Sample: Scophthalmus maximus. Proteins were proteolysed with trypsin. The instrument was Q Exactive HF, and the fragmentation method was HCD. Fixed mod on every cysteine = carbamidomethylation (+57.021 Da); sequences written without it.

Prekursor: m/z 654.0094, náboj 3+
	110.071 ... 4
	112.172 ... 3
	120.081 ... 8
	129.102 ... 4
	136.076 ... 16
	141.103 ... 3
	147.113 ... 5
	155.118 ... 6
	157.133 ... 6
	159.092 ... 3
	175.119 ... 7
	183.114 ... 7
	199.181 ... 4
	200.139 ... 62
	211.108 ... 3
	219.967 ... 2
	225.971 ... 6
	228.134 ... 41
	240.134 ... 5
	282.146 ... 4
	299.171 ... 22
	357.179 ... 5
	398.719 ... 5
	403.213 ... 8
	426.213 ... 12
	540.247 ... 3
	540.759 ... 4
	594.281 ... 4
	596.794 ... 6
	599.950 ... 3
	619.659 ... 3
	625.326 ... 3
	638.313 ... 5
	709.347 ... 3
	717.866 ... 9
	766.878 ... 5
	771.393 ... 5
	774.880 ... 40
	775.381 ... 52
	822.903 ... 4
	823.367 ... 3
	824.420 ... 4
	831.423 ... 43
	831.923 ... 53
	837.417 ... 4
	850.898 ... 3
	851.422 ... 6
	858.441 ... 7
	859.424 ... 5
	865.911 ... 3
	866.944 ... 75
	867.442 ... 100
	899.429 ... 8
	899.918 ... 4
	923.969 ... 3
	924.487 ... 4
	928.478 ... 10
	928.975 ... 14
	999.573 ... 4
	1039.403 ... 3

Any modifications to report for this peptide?
No modifications to list.

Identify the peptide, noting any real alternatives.
1. NLAINELINNYREPMR - secure, 99%

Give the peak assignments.
imm(Y) 136.076; y1 175.119; a2 200.139; b2-NH3 211.108; b2 228.134; b3-NH3 282.146; b3 299.171; int(INE) 357.179; y3 403.213; y6 2+ 426.213; y9 2+ 596.794; b6-NH3 638.313; y11-NH3 2+ 709.347; y11 2+ 717.866; y12 2+ 774.880; y12 2+ iso1 775.381; y13-NH3 2+ 822.903; y13 2+ 831.423; y13 2+ iso1 831.923; y6 851.422; y14-NH3 2+ 858.441; y14 2+ 866.944; y14 2+ iso1 867.442

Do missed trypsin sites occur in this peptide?
1, C-terminal to R12.

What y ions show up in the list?
y1, y3, y6, y9, y11, y12, y13 and y14.

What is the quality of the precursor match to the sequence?
The error is +3.4 ppm relative to the theoretical m/z of 654.0072.